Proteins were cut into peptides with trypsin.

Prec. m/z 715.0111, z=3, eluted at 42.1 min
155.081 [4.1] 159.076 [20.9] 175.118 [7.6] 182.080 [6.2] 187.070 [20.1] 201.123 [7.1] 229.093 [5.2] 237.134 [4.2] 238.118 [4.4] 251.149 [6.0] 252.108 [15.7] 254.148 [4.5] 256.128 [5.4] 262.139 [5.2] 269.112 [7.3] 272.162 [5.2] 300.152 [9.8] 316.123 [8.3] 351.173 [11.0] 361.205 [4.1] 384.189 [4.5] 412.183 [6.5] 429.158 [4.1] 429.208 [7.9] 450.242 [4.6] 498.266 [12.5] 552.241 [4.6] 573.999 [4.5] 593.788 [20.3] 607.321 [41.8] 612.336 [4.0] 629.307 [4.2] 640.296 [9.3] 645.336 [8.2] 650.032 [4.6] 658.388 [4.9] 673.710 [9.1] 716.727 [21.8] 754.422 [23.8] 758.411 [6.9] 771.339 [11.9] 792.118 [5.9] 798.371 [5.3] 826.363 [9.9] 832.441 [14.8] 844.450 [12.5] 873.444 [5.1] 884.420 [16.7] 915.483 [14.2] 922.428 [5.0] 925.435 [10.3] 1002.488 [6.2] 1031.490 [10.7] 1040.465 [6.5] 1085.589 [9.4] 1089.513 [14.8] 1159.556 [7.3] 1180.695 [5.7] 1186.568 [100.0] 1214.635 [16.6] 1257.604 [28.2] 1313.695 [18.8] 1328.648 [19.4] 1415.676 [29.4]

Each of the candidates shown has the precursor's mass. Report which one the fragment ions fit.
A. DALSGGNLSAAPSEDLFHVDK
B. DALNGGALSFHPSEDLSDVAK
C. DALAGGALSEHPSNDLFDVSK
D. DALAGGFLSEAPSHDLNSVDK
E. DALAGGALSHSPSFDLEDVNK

(A)
Matches among the b and y ions: 17 for A, 3 for B, 3 for C, 5 for D and 3 for E.

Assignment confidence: 0.99
Fragment matches: 159.076 -> a2 | 187.070 -> b2 | 201.123 -> int(LS) | 229.093 -> int(GGN) | 237.134 -> int(HV) | 238.118 -> int(APS-H2O) | 256.128 -> int(APS) | 262.139 -> y2 | 272.162 -> a3 | 300.152 -> b3 | 316.123 -> int(SGGN) | 361.205 -> y3 | 429.158 -> int(PSED) | 498.266 -> y4 | 593.788 -> y10^2 | 629.307 -> y11^2 | 645.336 -> y5 | 758.411 -> y6 | 798.371 -> b9-NH3 | 873.444 -> y7 | 922.428 -> y18^2 | 1002.488 -> y8 | 1089.513 -> y9 | 1186.568 -> y10 | 1257.604 -> y11 | 1328.648 -> y12 | 1415.676 -> y13